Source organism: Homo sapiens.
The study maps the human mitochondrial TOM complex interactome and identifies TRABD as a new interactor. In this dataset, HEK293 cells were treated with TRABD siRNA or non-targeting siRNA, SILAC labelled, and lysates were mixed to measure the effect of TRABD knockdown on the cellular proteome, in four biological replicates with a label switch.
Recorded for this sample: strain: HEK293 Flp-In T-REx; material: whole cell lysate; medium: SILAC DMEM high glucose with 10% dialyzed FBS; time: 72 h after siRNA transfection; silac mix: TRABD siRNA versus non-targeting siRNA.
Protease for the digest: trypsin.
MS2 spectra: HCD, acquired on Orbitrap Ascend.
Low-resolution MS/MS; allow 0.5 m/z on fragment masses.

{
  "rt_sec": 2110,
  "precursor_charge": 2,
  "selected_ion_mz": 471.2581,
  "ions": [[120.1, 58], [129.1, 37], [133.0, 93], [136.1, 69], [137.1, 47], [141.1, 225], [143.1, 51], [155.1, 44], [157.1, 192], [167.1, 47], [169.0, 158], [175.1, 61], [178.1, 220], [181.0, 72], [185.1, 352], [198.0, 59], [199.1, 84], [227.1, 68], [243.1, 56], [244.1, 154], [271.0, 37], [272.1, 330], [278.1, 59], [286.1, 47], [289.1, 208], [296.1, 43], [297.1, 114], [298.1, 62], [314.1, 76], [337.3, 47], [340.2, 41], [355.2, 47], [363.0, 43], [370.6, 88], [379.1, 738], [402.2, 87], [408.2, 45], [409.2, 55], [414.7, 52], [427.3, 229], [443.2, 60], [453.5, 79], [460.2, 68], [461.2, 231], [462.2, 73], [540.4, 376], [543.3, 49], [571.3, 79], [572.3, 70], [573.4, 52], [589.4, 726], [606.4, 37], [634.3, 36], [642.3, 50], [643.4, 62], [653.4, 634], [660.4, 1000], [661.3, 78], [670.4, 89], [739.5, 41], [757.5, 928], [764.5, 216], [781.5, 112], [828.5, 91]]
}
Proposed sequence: C[+57.0215]QLLLER[+10.0083]
Estimated probability: 99%
Modifications: carbamidomethylation on C1 and a heavy SILAC label on R7
Formula: C33[13C]6H70N8[15N]4O12S
Monoisotopic mass: 940.5040 Da
Mass error: -2.4 ppm
Bonds covered: 6 of 6
Residues whose order the peaks leave open: none
Ion assignments: b6 = 757.5, y5 = 653.4, y4 = 540.4, y1 = 185.1, b2-NH3 = 272.1, y3 = 427.3, y6-NH3 = 764.5, b2 = 289.1, y2-NH3 = 297.1, y6 = 781.5, a1 = 133.0, b3 = 402.2, y2 = 314.1, y3-H2O = 409.2, y1-H2O = 167.1, y2-H2O = 296.1